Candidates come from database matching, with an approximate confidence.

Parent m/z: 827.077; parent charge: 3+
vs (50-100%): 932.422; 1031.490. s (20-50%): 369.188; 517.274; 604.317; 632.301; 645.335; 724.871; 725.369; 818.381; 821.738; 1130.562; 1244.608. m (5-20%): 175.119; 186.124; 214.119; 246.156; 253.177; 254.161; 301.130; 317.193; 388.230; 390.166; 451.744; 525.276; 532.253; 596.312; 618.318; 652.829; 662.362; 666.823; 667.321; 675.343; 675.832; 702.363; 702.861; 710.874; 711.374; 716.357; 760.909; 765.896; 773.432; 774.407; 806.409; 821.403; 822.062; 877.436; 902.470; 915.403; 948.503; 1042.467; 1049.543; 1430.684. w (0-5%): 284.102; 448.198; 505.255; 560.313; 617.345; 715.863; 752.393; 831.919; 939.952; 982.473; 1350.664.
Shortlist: {"RPDYIKEFWNVVNWDEAAAR": "secure, 99%"}
PTMs: none
Elemental formula: C114H163N31O32
Theoretical neutral mass: 2478.2080 Da
Bond coverage: 18 of 19
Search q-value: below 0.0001
Taxon: Escherichia coli
Precursor neutral mass: 2478.209 Da
Annotated peaks:
175.119,y1+
186.124,internal-NV-CO
214.119,internal-NV
246.156,y2+
254.161,b2+
301.130,internal-WN
317.193,y3+
369.188,b3+
388.230,y4+
448.198,internal-FWN
451.744,b7++
517.274,y5+
525.276,b8++
532.253,b4+
617.345,a5+
618.318,b9++
632.301,y6+
645.335,b5+
666.823,b10-NH3++
667.321,b10-NH3++ isotope
675.343,b10++
715.863,b11-H2O++
716.357,b11-NH3++
724.871,b11++
725.369,b11++ isotope
765.896,b12-NH3++
773.432,b6+
774.407,b12++
818.381,y7+
821.403,precursor-NH3+++
902.470,b7+
915.403,y8-NH3+
932.422,y8+
1031.490,y9+
1049.543,b8+
1130.562,y10+
1244.608,y11+
1430.684,y12+

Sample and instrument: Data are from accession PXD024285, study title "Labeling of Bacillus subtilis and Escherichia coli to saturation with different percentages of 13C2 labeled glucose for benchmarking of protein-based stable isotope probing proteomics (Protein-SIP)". Species listed for the study: Escherichia coli and Bacillus subtilis subsp. subtilis 6051-HGW. Experimental condition: strain: K12; material: cells; medium: M9 minimal medium with glucose; treatment: glucose-2-13C labeling; dose: 0% 13C2 glucose (natural abundance). Digestion of the proteins employed trypsin. Instrument = Q Exactive Plus; fragmentation = HCD.